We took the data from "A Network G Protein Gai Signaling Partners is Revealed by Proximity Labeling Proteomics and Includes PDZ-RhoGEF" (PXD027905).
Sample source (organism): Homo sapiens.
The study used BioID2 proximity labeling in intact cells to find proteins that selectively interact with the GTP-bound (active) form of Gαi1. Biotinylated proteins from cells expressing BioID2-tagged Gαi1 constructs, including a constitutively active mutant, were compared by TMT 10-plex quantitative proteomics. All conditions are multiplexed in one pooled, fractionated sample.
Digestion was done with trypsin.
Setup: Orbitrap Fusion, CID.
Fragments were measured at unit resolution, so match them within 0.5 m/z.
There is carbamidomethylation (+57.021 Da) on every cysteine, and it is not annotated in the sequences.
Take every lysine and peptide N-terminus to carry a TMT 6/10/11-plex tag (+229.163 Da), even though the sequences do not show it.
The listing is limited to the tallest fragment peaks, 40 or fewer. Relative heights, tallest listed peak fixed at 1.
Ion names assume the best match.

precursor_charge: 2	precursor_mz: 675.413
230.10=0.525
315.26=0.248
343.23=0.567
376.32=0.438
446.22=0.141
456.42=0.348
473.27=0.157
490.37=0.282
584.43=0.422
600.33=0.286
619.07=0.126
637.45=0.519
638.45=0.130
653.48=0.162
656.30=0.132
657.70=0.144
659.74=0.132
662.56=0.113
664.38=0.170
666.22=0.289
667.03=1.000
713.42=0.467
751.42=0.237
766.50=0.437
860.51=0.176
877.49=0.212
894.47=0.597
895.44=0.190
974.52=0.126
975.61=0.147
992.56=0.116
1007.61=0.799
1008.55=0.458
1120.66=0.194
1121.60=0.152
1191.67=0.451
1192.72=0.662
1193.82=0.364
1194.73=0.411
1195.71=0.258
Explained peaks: 376.32 = y1 | 490.37 = y2 | 637.45 = y3 | 766.50 = y4 | 894.47 = y5 | 1007.61 = y6 | 343.23 = b1 | 456.42 = b2 | 584.43 = b3 | 713.42 = b4 | 860.51 = b5 | 974.52 = b6 | 473.27 = y2-NH3 | 877.49 = y5-NH3 | 315.26 = a1 | 638.45 = y3 13C | 895.44 = y5 13C | 1008.55 = y6 13C
ID: LLQEFNK - 0.99
Bonds covered: 6 of 6
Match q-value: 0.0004
Stretches of unproven order: none